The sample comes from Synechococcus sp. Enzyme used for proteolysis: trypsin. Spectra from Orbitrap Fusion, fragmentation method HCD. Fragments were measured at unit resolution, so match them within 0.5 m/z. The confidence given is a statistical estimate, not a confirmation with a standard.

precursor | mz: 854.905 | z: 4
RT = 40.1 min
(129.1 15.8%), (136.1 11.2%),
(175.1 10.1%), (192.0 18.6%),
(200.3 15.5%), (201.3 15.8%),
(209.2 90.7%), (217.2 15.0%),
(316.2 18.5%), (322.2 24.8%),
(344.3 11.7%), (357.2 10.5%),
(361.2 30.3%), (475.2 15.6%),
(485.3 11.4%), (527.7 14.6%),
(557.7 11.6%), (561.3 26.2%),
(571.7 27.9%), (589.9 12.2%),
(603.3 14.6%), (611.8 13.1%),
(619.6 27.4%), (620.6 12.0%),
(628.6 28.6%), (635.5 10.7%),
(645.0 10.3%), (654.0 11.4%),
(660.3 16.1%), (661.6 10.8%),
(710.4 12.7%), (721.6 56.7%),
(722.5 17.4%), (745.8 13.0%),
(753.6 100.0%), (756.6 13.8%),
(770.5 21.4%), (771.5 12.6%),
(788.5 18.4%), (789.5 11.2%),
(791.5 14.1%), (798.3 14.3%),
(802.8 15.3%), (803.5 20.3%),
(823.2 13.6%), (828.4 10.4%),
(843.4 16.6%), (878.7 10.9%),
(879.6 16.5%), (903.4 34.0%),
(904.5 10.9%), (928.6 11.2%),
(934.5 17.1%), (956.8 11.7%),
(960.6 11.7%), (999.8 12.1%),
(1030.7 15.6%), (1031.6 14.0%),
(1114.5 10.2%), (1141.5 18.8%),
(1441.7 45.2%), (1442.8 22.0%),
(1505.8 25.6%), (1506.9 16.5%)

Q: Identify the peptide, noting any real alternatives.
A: AHIYKDDLGQNIEVTDVPDDM[+15.9949]KDQVAEWR
How sure: confident, 99%
Could also be: -

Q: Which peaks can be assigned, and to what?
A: 136.1 = immonium Y; 175.1 = y(1); 209.2 = b(2); 322.2 = b(3); 361.2 = y(2); 485.3 = b(4); 561.3 = y(4); 589.9 = y(9)++; 660.3 = y(5); 710.4 = b(6)-H2O; 721.6 = y(18)+++; 753.6 = y(12)++ or y(19)-H2O+++; 788.5 = y(6); 789.5 = y(6) iso1; 843.4 = b(7); 903.4 = y(7); 904.5 = y(7) iso1; 956.8 = b(17)++; 960.6 = y(16)++; 1141.5 = b(10); 1505.8 = y(12); 1506.9 = y(12) iso1

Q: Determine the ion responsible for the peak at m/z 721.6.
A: The peak at m/z 721.6 comes from y(18)+++, that is, the last 18 residues (IEVTDVPDDMKDQVAEWR), charge 3+.

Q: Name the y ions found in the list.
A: y1, y2, y4, y5, y6, y7, y9, y12, y16 and y18.